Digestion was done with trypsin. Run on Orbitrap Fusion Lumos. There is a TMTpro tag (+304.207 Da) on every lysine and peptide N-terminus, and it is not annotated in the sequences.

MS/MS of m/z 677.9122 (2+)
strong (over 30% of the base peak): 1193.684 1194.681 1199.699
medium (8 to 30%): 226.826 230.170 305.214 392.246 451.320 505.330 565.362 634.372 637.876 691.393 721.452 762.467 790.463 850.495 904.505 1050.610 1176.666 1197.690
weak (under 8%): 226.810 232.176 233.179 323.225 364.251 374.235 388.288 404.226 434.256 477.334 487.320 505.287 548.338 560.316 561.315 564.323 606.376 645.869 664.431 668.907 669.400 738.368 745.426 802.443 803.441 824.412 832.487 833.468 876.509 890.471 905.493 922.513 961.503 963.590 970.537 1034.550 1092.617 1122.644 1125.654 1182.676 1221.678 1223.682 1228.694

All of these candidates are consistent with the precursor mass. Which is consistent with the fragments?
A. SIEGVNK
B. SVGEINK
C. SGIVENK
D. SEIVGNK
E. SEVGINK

Option A, SIEGVNK.

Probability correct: 99%
Fragment annotation: 721.452 is y4, 565.362 is y2, 790.463 is b5, 634.372 is b3, 392.246 is b1, 451.320 is y1, 904.505 is b6, 850.495 is y5, 691.393 is b4, 305.214 is tag ion, 505.330 is b2, 762.467 is a5, 668.907 is precursor-H2O 2+, 669.400 is precursor-NH3 2+, 664.431 is y3, 477.334 is a2, 832.487 is y5-H2O, 876.509 is a6, 487.320 is b2-H2O, 364.251 is a1, 606.376 is a3, 833.468 is y5-NH3, 548.338 is y2-NH3